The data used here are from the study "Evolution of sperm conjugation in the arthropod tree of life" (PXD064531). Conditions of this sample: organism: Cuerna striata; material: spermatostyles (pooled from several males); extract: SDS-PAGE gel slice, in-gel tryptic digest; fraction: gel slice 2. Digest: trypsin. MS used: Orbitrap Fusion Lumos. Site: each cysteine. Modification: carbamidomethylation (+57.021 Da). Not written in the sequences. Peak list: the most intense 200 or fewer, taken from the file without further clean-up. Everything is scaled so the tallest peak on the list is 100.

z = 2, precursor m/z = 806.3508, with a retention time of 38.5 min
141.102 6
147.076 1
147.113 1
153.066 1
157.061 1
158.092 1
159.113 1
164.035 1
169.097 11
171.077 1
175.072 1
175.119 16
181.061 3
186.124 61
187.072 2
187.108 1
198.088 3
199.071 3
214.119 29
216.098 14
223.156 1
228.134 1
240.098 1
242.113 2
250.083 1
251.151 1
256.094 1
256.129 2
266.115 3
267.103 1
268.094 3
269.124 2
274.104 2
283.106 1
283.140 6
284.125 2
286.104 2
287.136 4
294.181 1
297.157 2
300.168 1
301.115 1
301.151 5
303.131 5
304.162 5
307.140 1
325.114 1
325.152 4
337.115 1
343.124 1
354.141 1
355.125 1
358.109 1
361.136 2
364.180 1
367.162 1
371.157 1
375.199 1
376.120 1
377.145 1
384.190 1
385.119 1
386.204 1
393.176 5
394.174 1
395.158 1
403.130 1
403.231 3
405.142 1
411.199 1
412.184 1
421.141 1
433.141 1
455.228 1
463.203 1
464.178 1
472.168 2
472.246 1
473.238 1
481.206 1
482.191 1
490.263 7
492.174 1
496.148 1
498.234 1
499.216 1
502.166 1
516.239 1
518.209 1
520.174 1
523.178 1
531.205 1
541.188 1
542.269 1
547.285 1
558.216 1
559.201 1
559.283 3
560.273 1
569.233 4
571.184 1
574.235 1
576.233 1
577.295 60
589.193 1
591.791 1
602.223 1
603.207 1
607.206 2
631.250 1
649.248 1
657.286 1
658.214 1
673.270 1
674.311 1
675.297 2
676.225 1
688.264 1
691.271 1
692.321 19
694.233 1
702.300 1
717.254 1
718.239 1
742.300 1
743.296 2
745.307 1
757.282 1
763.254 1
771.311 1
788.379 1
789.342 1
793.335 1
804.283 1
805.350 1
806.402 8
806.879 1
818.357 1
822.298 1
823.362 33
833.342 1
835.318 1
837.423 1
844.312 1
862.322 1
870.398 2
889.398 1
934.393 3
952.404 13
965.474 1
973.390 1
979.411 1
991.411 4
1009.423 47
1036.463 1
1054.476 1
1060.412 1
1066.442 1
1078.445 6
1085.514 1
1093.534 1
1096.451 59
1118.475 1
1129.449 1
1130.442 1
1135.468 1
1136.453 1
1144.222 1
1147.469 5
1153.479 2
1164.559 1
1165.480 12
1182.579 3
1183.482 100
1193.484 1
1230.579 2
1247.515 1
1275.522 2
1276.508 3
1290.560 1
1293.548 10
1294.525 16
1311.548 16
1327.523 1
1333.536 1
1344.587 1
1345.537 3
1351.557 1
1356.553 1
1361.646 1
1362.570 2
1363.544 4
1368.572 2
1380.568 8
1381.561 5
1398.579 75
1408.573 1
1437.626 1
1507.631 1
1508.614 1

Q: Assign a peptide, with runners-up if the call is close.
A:
  NVSQSSGEMDSSVER (prob. 99%)

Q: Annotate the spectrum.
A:
1183.48  y11
1398.58  y13
186.12  a2
577.30  y5
1096.45  y10
1009.42  y9
823.36  y7
214.12  b2
692.32  y6
1311.55  y12
175.12  y1
1294.53  y12-17
216.10  internal-SQ
952.40  y8
1165.48  y11-18
169.10  internal-VS-18
1293.55  y12-18
1380.57  y13-18
490.26  y4
1078.45  y10-18
283.14  b3-18
1381.56  y13-18 isotope
301.15  b3
303.13  internal-SQS
304.16  y2
991.41  y9-18
287.14  y2-17
403.23  y3
559.28  y5-18
198.09  internal-SQ-18
934.39  y8-18
675.30  y6-17
274.10  internal-SGE
284.13  b3-17
187.07  internal-GE
361.14  internal-SSGE
674.31  y6-18
560.27  y5-17
386.20  y3-17
158.09  y1-17
516.24  b5
412.18  y7^2+
187.11  internal-VS
411.20  b4-18
433.14  internal-GEMD
256.09  internal-SGE-18
358.11  internal-EMD-18
376.12  internal-EMD
473.24  y4-17
499.22  b5-17
789.34  b8
405.14  internal-SGEM
147.08  internal-SS-28
157.06  internal-SS-18
175.07  internal-SS
159.11  internal-VS-28
421.14  internal-MDSS
472.25  y4-18
498.23  b5-18

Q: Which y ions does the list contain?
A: y1, y2, y3, y4, y5, y6, y7, y8, y9, y10, y11, y12 and y13.

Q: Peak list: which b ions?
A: b2, b3, b5 and b8.

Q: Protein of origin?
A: Uncharacterized protein (g.27466, A0A1B6G2C8, Cuerna arida), residues 169 to 183 (not unique: other genes encoding it, 3).